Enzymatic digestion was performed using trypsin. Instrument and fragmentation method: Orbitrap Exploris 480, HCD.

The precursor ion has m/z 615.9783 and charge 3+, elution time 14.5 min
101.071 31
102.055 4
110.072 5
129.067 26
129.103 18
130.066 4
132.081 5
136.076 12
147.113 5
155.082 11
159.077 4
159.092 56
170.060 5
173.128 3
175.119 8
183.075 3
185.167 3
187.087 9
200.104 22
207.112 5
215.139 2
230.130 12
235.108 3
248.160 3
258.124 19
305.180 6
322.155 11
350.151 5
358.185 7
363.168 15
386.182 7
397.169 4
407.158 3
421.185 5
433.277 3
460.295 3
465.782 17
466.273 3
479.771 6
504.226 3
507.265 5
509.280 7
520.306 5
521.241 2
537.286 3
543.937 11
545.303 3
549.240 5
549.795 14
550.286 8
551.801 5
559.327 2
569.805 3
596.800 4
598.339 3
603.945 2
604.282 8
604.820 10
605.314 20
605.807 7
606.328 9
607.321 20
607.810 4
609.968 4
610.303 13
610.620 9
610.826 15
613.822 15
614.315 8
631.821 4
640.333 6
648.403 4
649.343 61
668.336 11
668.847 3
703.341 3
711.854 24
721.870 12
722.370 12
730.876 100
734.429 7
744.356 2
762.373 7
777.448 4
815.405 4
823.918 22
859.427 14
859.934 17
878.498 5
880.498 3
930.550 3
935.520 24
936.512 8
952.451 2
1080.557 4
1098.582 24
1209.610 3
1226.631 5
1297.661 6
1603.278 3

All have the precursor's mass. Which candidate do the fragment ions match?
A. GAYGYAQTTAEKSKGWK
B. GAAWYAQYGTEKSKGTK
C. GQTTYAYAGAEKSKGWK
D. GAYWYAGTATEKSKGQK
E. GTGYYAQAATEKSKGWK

B.

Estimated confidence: secure, 99%
Fragment assignments:
730.876  y13++
649.343  y12++
159.092  immonium W
101.071  a2
129.067  b2
1098.582  y10
935.520  y9
200.104  b3
823.918  y14++
605.314  y11-NH3++
258.124  internal AW
129.103  y1-H2O
859.934  y15++ iso1
613.822  y11++
363.168  internal YAQ
549.795  y10++
859.427  y15++
610.303  precursor-NH3+++
722.370  y13-NH3++
230.130  internal AW-CO
721.870  y13-H2O++
136.076  immonium Y
322.155  internal WY-CO
604.820  y11-H2O++
358.185  a4
386.182  b4
762.373  b14-H2O++
640.333  y12-H2O++
1297.661  y12
305.180  y3
421.185  internal AWY
147.113  y1
520.306  y5
878.498  y8
1226.631  y11
207.112  internal YA-CO
549.240  b5
350.151  internal WY
815.405  y14-NH3++
777.448  y7
609.968  precursor-H2O+++
1080.557  y10-H2O
648.403  y6
159.077  internal GT
102.055  immonium E
433.277  y4
235.108  internal YA
1209.610  y11-NH3
248.160  y2